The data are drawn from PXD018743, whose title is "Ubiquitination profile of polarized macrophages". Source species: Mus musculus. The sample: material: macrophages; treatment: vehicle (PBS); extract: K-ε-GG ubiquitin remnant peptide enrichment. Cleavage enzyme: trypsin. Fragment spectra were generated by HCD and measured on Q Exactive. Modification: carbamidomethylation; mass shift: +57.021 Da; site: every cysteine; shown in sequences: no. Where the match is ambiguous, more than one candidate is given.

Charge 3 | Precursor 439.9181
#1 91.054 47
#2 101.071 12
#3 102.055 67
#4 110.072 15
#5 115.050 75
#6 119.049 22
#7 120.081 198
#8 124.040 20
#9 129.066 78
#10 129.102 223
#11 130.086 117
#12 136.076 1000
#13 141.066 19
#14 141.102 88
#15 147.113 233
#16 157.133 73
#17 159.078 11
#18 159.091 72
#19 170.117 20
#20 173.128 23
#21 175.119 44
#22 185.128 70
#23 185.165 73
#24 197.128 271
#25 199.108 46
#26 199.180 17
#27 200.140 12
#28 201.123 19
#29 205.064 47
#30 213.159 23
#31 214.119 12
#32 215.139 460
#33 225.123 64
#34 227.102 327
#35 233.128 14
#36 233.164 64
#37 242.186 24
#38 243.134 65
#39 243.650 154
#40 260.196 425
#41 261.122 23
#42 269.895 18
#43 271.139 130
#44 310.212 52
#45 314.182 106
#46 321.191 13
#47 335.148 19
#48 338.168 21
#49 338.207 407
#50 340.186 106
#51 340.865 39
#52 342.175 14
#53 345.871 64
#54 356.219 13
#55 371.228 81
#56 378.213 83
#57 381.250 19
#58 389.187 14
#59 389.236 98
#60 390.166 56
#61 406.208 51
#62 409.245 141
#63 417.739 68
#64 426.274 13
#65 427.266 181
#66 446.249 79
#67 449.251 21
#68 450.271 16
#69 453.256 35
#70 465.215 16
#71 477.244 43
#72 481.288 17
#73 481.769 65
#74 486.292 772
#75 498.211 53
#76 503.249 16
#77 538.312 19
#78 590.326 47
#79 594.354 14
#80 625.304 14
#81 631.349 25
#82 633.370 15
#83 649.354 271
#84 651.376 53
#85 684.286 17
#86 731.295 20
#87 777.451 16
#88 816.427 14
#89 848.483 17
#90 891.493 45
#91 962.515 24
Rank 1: EILAK[GG]YPEIK
Posterior probability: 0.99
Molecular formula: C61H100N14O18 | Precursor error: -1.2 ppm | Intensity explained: 75% | Cleavages seen: 8 of 9 | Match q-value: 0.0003 | Measured neutral mass: 1316.732 Da
Peaks accounted for: 147.113 = y1+, 260.196 = y2+, 389.236 = y3+, 486.292 = y4+, 243.650 = y4++, 649.354 = y5+, 891.493 = y6+, 446.249 = y6++, 481.769 = y7++, 538.312 = y8++, 243.134 = b2+, 356.219 = b3+, 129.102 = y1-H2O+, 130.086 = y1-NH3+, 242.186 = y2-H2O+, 371.228 = y3-H2O+, 631.349 = y5-H2O+, 225.123 = b2-H2O+, 338.207 = b3-H2O+, 409.245 = b4-H2O+, 651.376 = b5-H2O+, 102.055 = a1+, 215.139 = a2+, 157.133 = internal-LA-CO, 185.128 = internal-LA, 199.108 = internal-PE-CO, 227.102 = internal-PE, 233.128 = internal-YP-CO, 261.122 = internal-YP, 314.182 = internal-AK[GG], 340.186 = internal-PEI, 378.213 = internal-K[GG]Y-CO, 390.166 = internal-YPE, 406.208 = internal-K[GG]Y, 427.266 = internal-LAK[GG], 477.244 = internal-AK[GG]Y, 503.249 = internal-YPEI, 590.326 = internal-LAK[GG]Y, 136.076 = Imm-Y